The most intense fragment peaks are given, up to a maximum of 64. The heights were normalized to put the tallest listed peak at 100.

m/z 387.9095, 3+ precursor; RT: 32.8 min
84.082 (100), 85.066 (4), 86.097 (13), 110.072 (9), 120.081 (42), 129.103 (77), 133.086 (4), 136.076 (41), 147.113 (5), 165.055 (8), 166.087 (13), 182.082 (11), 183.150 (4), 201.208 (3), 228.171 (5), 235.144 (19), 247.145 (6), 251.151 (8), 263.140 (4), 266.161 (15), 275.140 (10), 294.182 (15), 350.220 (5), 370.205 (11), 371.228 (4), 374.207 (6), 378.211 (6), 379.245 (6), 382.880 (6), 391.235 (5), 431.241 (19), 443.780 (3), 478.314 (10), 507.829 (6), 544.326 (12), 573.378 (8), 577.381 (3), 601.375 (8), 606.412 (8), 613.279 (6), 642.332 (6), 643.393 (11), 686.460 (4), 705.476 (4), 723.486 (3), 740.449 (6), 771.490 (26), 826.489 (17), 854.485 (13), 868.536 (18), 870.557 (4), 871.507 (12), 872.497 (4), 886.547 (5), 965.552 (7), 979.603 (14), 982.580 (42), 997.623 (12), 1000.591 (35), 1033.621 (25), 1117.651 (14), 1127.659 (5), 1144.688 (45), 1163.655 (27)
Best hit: KYVKVLHKF (0.50); else KYVKVIHKF (0.50)
Labelled peaks for the first candidate: immonium K-NH3 84.082; immonium L/I 86.097; immonium H 110.072; immonium F 120.081; immonium Y 136.076; y1 166.087; b2-NH3 275.140; y2 294.182; int VLH 350.220; b3-NH3 374.207; int LHK 379.245; b3 391.235; y3 431.241; int KVLH 478.314; y4 544.326; b5-NH3 601.375; y5 643.393; y6 771.490; b7 868.536; y7 870.557; b8-NH3 979.603; y8 1033.621

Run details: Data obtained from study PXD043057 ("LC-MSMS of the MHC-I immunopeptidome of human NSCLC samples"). The sample was prepared from Homo sapiens. Sample conditions: material: lung tumor tissue; clinical group: non-small cell lung carcinoma; extract: MHC class I immunoprecipitation (W6/32), eluted peptides. These peptides were analyzed without prior protease digestion. Data acquired on orbitrap.